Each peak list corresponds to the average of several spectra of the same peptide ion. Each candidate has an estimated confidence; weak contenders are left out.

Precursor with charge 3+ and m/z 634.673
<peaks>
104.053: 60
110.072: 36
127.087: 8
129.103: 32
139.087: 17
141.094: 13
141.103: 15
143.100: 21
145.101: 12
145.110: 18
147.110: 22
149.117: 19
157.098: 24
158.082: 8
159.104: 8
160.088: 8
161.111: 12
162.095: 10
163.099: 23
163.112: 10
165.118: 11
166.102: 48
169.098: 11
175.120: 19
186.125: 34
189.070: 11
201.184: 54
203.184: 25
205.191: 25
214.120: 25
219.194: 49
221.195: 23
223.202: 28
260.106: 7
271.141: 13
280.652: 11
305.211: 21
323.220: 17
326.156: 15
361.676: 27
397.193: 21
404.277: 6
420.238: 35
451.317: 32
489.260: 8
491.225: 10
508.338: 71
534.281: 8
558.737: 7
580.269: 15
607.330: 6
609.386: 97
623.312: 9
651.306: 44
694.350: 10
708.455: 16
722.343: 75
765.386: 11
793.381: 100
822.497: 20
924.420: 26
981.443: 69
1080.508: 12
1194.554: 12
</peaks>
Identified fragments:
y1 +K[+304.2054]	451.317
y2 +G	508.338
y3 +T	609.386
y4 +V	708.455
y5 +N	822.497
b1 +[+304.2054]-D	420.238
b2 +C[+57.0215]	580.269
b3 +A	651.306
b4 +A	722.343
b5 +A	793.381
b6 +M	924.420
b7 +G	981.443
b8 +V	1080.508
b9 +N	1194.554
a3	623.312
a4	694.350
a5	765.386
GV-CO internal	129.103
GV internal	157.098
VN-CO internal	186.125
MG internal	189.070
VN internal	214.120
AMG internal	260.106
GVN internal	271.141
Imm-M	104.053
intact tag	305.211
Putative peptide: [+304.2054]-DC[+57.0215]AAAMGVNVTGK[+304.2054]
Certainty: 0.99
Modifications: an iTRAQ 8-plex tag on the N-terminus, carbamidomethylation on C2 and an iTRAQ 8-plex tag on K13
Chemical formula: C65[13C]14H136N22[15N]2O25S2
Monoisotopic mass: 1900.9960 Da
Protein match: Probable alcohol dehydrogenase (yiaY, P37686)
Location: 302-314

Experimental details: The sample was obtained from Escherichia coli. Peptide fragmentation: HCD.